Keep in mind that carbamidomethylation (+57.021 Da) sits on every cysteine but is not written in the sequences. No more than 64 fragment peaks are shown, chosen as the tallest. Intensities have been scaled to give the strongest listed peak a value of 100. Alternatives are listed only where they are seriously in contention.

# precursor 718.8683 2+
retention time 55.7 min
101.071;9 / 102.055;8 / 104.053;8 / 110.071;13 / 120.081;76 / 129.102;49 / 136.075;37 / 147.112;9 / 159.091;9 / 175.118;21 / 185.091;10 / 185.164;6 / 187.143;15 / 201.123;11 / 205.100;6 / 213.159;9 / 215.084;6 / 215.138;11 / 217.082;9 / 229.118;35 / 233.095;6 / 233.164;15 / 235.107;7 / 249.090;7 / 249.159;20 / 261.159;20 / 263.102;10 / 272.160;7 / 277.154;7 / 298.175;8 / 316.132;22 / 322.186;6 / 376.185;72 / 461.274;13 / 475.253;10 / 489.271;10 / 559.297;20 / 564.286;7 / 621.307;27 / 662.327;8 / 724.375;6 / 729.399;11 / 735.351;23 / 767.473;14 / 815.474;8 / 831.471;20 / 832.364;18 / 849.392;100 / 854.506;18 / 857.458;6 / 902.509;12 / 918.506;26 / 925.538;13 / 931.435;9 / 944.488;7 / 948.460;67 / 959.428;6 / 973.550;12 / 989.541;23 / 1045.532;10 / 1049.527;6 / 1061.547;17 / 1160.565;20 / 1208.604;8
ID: IDFLVNNGGGQFR
Certainty: 99%
Modifications: none
Theoretical neutral mass: 1435.7208 Da
Precursor error: +0.9 ppm
Matched intensity: 55%
Backbone bonds with an ion: 10 of 12
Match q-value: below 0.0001
Stretches of unproven order: G9-Q11
Fragment assignments: 101.071 imm(Q), 120.081 imm(F), 175.118 y1, 185.164 internal LV-CO, 201.123 a2, 213.159 internal LV, 229.118 b2, 233.164 internal FL-CO, 235.107 internal DF-CO, 261.159 internal FL, 263.102 internal DF, 322.186 y2, 376.185 b3, 461.274 a4, 475.253 internal DFLV, 489.271 b4, 564.286 y5, 621.307 y6, 662.327 y12++, 735.351 y7, 832.364 y8-NH3, 849.392 y8, 931.435 y9-NH3, 948.460 y9, 1061.547 y10, 1208.604 y11

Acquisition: Species: Actinia fragacea. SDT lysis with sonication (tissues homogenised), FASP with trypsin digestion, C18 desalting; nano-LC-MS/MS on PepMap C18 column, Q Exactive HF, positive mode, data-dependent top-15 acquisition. Experimental condition: material: nematocysts; extract: SDT buffer protein extract, trypsin digest. Enzyme used for proteolysis: trypsin. Mass spectrometer used: Q Exactive HF.